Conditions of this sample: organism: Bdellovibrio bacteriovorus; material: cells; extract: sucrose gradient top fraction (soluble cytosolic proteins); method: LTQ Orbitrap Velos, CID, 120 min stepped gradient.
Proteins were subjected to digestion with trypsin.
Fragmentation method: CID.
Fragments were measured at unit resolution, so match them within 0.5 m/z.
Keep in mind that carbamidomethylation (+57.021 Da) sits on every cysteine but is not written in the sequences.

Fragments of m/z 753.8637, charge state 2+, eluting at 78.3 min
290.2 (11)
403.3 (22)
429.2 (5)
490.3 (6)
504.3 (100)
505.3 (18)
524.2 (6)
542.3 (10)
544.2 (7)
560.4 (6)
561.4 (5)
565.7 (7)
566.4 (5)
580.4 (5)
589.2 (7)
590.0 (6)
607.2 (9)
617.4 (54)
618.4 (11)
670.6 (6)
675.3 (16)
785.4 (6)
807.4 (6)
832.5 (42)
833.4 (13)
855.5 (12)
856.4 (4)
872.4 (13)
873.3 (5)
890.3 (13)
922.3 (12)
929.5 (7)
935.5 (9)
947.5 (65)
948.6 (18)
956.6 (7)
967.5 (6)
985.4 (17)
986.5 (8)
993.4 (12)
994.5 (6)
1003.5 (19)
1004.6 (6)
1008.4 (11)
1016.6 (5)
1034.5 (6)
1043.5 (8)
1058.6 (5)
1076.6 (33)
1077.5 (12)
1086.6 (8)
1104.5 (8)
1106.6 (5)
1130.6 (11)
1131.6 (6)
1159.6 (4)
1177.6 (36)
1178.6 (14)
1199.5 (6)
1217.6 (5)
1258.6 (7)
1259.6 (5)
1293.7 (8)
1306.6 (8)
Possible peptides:
1. LSETEDSQITLDR	90%
Modifications: none
Molecular formula: C61H103N17O27
Calculated monoisotopic mass: 1505.7209 Da
Precursor error: -5.4 ppm
Intensity explained: 72%
From protein: PAS domain S-box protein (B9G79_01205, A0A1Z3N4G7)
Position in protein: 93-105
Order not fixed by the main ion series: L1-S2, S7-Q8, D12-R13
Assignments:
* 290.2 = y2
* 403.3 = y3
* 504.3 = y4
* 505.3 = y4+i
* 542.3 = b5-H2O
* 560.4 = b5
* 617.4 = y5
* 618.4 = y5+i
* 675.3 = b6
* 832.5 = y7
* 833.4 = y7+i
* 872.4 = b8-H2O
* 890.3 = b8
* 929.5 = y8-H2O
* 947.5 = y8
* 948.6 = y8+i
* 985.4 = b9-H2O
* 986.5 = b9-H2O+i
* 1003.5 = b9
* 1004.6 = b9+i
* 1058.6 = y9-H2O
* 1076.6 = y9
* 1077.5 = y9+i
* 1086.6 = b10-H2O
* 1104.5 = b10
* 1159.6 = y10-H2O
* 1177.6 = y10
* 1178.6 = y10+i
* 1217.6 = b11
* 1306.6 = y11